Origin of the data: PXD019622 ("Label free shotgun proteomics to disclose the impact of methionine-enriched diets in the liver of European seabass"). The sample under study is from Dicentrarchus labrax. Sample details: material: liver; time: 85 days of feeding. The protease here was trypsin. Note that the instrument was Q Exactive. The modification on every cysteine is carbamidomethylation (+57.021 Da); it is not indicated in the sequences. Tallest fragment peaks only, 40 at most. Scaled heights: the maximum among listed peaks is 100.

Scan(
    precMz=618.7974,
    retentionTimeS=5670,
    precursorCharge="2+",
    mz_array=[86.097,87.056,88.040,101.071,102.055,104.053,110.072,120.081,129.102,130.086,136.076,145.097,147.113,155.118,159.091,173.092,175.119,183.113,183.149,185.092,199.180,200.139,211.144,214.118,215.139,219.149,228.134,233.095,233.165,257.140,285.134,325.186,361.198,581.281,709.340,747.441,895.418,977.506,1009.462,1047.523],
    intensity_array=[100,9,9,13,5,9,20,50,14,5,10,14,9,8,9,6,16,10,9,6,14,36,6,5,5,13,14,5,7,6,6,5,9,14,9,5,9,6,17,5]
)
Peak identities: 86.097 -> immonium L/I, 87.056 -> a1, 101.071 -> immonium Q, 136.076 -> immonium Y, 159.091 -> immonium W, 175.119 -> y1, 200.139 -> a2, 228.134 -> b2, 581.281 -> y4, 709.340 -> y5, 895.418 -> y6, 1009.462 -> y7
Peptide call: NINWQGWYR (99%)
Modified residues: none
Elemental formula: C58H77N17O14
Calculated mass: 1235.5836 Da
Matched intensity: 49%
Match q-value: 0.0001
Source protein: Uromodulin (A0A8C4F6B3)
Position in protein: 140-148
Protein's organism: Dicentrarchus labrax
Measured neutral mass: 1235.580 Da